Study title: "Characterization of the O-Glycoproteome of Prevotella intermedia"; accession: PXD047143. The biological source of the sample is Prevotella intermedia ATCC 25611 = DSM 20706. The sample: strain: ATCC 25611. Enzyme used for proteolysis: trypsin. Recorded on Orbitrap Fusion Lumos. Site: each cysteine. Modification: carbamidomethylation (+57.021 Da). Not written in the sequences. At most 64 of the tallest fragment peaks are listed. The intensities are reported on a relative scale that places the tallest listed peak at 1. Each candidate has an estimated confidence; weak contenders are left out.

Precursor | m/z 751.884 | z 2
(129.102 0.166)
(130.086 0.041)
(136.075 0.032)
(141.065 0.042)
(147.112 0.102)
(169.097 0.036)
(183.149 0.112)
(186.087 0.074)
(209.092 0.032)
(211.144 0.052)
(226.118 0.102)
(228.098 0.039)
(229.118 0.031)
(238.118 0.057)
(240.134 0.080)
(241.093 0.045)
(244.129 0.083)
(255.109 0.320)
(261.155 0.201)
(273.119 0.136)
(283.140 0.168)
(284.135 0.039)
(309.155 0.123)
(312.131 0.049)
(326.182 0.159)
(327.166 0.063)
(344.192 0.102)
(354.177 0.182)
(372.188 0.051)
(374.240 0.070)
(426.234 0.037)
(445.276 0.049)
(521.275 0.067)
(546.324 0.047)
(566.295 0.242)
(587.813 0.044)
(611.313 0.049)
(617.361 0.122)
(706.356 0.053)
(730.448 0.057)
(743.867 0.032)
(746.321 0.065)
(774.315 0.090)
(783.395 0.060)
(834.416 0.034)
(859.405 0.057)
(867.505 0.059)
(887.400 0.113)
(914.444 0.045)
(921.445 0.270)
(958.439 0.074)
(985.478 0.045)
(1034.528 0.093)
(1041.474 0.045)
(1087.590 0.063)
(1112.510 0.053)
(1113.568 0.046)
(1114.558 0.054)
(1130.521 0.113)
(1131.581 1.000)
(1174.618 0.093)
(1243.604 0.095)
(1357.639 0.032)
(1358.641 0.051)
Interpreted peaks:
147.112 y1 +K
521.275 y5
706.356 y7 +NA
834.416 y8 +Q
921.445 y9 +S
1034.528 y10 +L
1131.581 y11 +P
566.295 y11++
186.087 b3 +GGA
273.119 b4 +S
372.188 b5 +V
129.102 y1-H2O
130.086 y1-NH3
1113.568 y11-H2O
1114.558 y11-NH3
255.109 b4-H2O
354.177 b5-H2O
344.192 a5
183.149 int(PL-CO)
211.144 int(PL)
226.118 int(ATA-H2O)
244.129 int(ATA)
426.234 int(PLSQ)
611.313 int(PLSQNA)
Ranking:
* GGASVPLSQNATAMAK: high, 99%
Modified residues: none
Formula: C62H107N19O22S
Cleavages seen: 9 of 15
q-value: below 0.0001
Precursor neutral mass: 1501.753 Da
Order not fixed by the main ion series: G1-A3, N10-A11, T12-A15